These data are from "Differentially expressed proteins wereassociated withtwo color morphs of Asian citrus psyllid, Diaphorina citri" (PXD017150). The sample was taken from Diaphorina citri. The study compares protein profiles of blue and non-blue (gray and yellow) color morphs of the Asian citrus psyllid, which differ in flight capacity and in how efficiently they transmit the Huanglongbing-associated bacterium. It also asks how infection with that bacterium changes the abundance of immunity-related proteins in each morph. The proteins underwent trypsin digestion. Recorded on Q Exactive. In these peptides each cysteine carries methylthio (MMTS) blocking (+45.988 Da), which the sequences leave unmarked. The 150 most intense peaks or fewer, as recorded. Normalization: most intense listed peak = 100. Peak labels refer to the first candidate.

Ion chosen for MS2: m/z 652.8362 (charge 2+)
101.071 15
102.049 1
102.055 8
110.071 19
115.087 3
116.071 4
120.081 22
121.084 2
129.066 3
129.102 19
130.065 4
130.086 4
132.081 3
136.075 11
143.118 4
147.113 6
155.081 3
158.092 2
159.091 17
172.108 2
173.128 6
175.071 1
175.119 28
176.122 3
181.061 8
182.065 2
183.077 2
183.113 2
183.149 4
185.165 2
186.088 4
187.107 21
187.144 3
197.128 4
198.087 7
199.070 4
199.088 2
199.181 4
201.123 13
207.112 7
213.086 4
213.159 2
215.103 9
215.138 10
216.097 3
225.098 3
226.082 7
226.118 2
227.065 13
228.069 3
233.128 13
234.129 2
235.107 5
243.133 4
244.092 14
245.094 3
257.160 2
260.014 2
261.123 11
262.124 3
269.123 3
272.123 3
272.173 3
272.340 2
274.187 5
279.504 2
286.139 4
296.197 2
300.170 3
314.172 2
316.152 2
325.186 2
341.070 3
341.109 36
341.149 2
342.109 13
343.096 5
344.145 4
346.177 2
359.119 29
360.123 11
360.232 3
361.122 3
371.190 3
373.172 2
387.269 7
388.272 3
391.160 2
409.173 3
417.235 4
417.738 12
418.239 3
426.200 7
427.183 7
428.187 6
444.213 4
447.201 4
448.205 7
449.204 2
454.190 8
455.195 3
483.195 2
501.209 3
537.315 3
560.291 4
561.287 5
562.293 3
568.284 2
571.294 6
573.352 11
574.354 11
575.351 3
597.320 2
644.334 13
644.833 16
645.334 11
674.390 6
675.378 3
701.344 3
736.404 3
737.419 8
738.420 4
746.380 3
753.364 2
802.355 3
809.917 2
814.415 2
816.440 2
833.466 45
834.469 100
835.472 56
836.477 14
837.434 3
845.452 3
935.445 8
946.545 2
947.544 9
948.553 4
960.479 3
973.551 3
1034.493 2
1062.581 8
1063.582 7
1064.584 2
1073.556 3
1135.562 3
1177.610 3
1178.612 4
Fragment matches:
y1 +R 175.119
y2 +V 274.187
y3 +L 387.269
y4 +W 573.352
y5 +Y 736.404
y6 +P 833.466
y6 2+ 417.235
y7 +I 946.545
b2 +QD 244.092
b3 +D 359.119
y1-NH3 158.092
y2-NH3 257.160
y6-NH3 816.440
b2-H2O 226.082
b2-NH3 227.065
b3-H2O 341.109
b4-H2O 454.190
a1 101.071
a2 216.097
int. DDI 344.145
int. PYW 447.201
immonium Y 136.075
immonium W 159.091
y1 isotope 176.122
b2-NH3 isotope 228.069
b2 isotope 245.094
b3-H2O isotope 342.109
b3 isotope 360.123
y3 isotope 388.272
b4-H2O isotope 455.195
Peptide call: QDDIPYWLVR
Confidence: 99%
Mods: none | Formula: C61H89N15O17 | Monoisotopic mass: 1303.6561 Da | Error: +1.3 ppm | Cleavages seen: 8 of 9 | Precursor neutral mass: 1303.658 Da